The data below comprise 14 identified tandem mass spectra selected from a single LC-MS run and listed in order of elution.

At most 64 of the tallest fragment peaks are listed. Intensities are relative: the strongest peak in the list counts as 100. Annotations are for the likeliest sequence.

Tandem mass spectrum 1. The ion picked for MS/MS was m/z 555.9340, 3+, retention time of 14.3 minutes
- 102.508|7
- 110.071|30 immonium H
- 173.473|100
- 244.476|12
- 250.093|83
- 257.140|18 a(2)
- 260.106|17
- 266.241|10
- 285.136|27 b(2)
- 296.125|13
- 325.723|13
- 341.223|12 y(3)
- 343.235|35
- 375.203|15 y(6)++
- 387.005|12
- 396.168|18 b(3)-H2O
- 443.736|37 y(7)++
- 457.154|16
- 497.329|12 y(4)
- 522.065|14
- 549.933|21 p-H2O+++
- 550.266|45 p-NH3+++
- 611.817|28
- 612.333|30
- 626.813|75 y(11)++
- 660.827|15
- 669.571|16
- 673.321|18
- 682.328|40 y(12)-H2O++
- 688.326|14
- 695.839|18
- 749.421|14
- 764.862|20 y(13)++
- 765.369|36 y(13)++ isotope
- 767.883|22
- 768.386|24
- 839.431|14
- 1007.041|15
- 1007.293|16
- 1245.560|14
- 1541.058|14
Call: HFEPGPDHHDRPPK, probability 99%
PTMs: none
Mass error: -0.4 ppm
Matched intensity: 40%
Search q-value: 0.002
Order not fixed by the main ion series: P4-D7, H9-D10, P12-K14

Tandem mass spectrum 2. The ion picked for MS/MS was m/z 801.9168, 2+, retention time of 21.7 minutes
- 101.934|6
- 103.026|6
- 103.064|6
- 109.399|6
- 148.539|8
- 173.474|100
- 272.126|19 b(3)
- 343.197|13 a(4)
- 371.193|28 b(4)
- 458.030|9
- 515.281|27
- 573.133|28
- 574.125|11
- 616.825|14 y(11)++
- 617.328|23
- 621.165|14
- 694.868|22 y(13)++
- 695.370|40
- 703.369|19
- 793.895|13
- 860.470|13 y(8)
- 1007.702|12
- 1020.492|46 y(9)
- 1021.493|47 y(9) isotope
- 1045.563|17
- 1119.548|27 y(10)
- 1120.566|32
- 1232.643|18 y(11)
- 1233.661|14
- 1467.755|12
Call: VDGVIVC[Carbamidomethyl]NSTGTRPK, probability 90%
PTMs: carbamidomethylation on C7
Mass error: -0.3 ppm
Matched intensity: 38%
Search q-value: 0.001
Order not fixed by the main ion series: V1-D2, N8-K15

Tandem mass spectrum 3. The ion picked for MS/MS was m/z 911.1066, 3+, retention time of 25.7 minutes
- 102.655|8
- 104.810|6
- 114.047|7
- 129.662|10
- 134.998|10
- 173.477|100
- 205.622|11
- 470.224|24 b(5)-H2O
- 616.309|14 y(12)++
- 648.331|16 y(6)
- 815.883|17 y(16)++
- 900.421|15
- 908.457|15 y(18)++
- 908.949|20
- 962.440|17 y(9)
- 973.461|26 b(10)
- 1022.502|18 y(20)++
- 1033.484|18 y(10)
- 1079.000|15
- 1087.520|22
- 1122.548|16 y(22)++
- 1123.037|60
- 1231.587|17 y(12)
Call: SAETVAEVEGKPTSNPTAANEVNNSSK, probability 90%
PTMs: none
Mass error: +1.3 ppm
Matched intensity: 41%
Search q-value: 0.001
Order not fixed by the main ion series: S1-V5, A6-E7, V8-E9, P12-N15, P16-T17, A19-E21, V22-K27

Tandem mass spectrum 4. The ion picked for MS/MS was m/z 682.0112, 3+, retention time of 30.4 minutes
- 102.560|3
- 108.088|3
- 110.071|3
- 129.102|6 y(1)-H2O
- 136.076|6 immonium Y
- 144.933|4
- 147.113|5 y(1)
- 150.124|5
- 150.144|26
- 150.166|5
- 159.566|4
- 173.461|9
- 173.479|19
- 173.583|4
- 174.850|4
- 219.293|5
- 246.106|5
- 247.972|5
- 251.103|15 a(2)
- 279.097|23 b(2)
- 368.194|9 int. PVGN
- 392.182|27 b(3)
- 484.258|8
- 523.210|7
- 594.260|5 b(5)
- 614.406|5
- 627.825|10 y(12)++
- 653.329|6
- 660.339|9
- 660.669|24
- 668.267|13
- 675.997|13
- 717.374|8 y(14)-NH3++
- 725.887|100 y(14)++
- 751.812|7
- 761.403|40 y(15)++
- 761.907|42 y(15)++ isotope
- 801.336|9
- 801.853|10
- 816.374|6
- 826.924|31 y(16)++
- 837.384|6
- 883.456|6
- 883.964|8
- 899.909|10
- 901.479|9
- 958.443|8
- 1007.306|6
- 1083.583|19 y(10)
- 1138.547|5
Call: DYLMAPVGNPEGADKPNKK, probability 90%
PTMs: none
Mass error: +1.1 ppm
Matched intensity: 55%
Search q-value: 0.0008
Order not fixed by the main ion series: D1-Y2, P6-V7, G8-N9, P10-K18

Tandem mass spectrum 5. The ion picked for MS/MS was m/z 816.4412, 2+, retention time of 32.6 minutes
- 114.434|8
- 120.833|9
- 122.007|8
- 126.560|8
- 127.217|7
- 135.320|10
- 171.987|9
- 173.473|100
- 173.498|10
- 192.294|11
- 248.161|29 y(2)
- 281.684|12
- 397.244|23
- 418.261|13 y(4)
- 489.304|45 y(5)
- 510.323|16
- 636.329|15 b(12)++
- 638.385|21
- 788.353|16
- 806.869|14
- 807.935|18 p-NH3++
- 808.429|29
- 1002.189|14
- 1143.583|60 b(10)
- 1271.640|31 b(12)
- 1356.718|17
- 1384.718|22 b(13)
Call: RGPLVVYNEDAGITK, probability 90%
PTMs: none
Mass error: -0.0 ppm
Matched intensity: 40%
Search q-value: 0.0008
Order not fixed by the main ion series: R1-D10, T14-K15

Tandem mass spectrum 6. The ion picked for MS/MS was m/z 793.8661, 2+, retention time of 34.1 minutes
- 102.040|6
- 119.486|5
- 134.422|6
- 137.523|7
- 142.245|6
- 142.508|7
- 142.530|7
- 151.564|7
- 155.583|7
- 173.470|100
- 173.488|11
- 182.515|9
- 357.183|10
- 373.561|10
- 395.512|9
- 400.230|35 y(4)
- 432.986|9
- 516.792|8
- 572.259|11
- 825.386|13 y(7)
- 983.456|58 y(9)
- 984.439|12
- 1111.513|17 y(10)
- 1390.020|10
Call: FAEQQGTDFYPAGR, probability 90%
PTMs: none
Mass error: +1.0 ppm
Matched intensity: 32%
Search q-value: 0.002
Order not fixed by the main ion series: F1-Q4, G6-T7, D8-Y10, P11-R14

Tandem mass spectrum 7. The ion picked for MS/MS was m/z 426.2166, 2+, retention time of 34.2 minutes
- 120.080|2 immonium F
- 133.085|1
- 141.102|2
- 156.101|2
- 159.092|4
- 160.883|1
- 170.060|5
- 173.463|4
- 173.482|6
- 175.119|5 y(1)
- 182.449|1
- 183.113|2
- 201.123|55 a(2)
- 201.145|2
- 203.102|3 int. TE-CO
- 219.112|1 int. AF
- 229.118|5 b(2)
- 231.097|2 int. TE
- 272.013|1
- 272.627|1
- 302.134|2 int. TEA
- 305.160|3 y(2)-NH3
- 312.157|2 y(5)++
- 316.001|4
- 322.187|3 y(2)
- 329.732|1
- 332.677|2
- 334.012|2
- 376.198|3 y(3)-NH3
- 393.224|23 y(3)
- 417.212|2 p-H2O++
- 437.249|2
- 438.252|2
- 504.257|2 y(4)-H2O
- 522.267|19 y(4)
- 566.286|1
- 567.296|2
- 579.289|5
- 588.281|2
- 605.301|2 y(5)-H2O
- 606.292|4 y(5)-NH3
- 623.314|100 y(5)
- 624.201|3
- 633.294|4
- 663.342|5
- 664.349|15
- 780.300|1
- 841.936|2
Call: DITEAFR, probability 99%
PTMs: none
Mass error: +0.2 ppm
Matched intensity: 74%
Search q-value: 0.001
Order not fixed by the main ion series: D1-I2

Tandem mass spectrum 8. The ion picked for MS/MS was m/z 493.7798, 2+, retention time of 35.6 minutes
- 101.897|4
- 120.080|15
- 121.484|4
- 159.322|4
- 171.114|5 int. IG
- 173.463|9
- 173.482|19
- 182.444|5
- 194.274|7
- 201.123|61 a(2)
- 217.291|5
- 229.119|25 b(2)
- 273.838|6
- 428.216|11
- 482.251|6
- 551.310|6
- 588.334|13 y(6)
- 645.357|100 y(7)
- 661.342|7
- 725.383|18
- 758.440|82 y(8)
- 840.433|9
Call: DIIGADLAAK, probability 90%
PTMs: none
Mass error: +0.6 ppm
Matched intensity: 68%
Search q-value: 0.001
Order not fixed by the main ion series: D1-I2, A5-K10

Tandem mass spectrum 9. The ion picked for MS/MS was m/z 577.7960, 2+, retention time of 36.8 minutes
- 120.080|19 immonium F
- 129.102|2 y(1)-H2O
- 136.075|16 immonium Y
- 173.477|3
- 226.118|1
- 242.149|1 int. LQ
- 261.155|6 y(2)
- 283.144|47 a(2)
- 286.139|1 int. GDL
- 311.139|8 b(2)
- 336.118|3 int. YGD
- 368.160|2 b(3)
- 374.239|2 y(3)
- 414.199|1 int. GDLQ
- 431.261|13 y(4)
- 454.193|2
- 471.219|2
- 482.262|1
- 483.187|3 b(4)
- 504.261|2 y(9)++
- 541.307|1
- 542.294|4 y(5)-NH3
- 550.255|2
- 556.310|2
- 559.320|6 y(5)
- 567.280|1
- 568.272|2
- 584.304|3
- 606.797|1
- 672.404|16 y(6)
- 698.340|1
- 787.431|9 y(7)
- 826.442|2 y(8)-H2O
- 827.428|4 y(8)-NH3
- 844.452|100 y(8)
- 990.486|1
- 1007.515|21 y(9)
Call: FYGDLQGLNK, probability 99%
PTMs: none
Mass error: +0.6 ppm
Matched intensity: 93%
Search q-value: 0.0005
Order not fixed by the main ion series: N9-K10

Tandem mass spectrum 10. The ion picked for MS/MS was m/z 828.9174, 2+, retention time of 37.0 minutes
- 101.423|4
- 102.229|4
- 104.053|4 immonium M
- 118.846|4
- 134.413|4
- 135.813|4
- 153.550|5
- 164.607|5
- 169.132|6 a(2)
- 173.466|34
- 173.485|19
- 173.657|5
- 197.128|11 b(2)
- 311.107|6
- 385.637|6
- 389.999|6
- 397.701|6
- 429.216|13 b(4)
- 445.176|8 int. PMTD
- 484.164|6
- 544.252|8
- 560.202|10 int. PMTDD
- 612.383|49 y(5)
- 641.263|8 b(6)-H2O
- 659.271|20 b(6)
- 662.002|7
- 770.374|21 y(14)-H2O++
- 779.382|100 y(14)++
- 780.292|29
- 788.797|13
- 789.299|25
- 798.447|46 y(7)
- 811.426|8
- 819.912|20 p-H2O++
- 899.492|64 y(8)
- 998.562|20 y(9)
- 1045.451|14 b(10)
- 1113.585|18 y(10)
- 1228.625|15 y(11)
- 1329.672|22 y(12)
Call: VPMTDDVTGEPLVQR, probability 99%
PTMs: none
Mass error: +0.8 ppm
Matched intensity: 69%
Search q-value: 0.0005
Order not fixed by the main ion series: G9-E10, P11-R15

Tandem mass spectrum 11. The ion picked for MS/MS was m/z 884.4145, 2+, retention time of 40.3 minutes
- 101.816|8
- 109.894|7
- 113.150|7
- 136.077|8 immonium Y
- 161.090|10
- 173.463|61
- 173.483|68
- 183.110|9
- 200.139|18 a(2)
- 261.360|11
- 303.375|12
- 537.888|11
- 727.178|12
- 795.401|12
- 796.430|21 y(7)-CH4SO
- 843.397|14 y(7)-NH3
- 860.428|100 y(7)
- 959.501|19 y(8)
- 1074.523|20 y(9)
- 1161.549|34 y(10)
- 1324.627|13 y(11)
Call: NLSEYSDVPLVM[Oxidation]NDR, probability 90%
PTMs: oxidation on M12
Mass error: -0.0 ppm
Matched intensity: 52%
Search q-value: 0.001
Order not fixed by the main ion series: N1-E4, P9-R15

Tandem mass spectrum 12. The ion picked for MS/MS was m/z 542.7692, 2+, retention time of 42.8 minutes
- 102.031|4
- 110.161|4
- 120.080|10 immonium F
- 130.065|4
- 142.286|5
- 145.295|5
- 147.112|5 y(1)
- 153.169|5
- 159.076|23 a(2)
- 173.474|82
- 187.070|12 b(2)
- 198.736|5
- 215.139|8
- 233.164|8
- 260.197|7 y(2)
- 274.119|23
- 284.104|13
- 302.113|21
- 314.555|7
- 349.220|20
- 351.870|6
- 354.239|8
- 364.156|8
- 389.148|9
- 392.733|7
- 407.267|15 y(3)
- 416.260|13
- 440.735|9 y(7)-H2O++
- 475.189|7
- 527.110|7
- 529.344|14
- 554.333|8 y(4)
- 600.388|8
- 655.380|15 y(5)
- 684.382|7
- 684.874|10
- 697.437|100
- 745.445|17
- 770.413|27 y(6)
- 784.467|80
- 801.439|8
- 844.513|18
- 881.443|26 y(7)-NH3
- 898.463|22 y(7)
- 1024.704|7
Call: DAQDTFFLK, probability 99%
PTMs: none
Mass error: +0.2 ppm
Matched intensity: 25%
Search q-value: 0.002
Order not fixed by the main ion series: D1-A2

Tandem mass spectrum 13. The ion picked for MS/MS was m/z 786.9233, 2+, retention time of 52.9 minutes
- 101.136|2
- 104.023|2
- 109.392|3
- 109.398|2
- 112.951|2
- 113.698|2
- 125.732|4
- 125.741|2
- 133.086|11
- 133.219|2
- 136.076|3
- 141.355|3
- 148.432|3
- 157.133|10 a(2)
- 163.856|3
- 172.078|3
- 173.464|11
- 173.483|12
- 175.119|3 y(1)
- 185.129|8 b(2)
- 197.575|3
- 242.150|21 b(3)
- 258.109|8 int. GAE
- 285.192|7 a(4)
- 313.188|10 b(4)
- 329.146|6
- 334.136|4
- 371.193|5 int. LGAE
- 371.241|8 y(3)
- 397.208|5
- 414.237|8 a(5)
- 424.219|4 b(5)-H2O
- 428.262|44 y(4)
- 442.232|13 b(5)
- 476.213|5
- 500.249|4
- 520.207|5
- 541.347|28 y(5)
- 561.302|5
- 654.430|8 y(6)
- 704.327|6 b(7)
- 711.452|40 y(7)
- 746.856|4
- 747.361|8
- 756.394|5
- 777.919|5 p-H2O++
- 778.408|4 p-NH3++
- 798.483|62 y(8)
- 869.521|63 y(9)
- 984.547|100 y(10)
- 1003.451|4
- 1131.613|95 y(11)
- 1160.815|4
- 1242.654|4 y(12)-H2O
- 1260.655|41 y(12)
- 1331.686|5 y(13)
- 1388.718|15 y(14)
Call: ALGAEFDASGLLGPVR, probability 99%
PTMs: none
Mass error: +0.8 ppm
Matched intensity: 83%
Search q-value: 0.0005
Order not fixed by the main ion series: A1-L2, P14-V15

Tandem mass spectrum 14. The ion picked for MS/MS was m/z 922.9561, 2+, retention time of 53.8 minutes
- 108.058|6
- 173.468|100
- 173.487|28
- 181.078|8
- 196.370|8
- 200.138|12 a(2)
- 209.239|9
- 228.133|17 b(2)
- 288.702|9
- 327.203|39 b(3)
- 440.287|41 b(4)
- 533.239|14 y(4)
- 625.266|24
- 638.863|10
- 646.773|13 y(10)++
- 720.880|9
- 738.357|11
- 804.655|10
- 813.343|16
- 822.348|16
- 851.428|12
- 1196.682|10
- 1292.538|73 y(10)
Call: NLVLIPWC[Carbamidomethyl]NTTPC[Carbamidomethyl]EK, probability 90%
PTMs: carbamidomethylation on C8 and carbamidomethylation on C13
Mass error: +0.9 ppm
Matched intensity: 42%
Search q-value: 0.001
Order not fixed by the main ion series: N1-L2, P6-T11, P12-K15

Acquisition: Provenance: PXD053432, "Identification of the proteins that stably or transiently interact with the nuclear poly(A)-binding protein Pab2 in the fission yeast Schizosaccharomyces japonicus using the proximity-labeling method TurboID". Source organism: Schizosaccharomyces japonicus. Experimental condition: material: vegetative cells; genotype: parental strain (untagged); treatment: no bait (parental control); extract: streptavidin enrichment of biotinylated proteins. Digestion: trypsin. Measured on Orbitrap Fusion (HCD).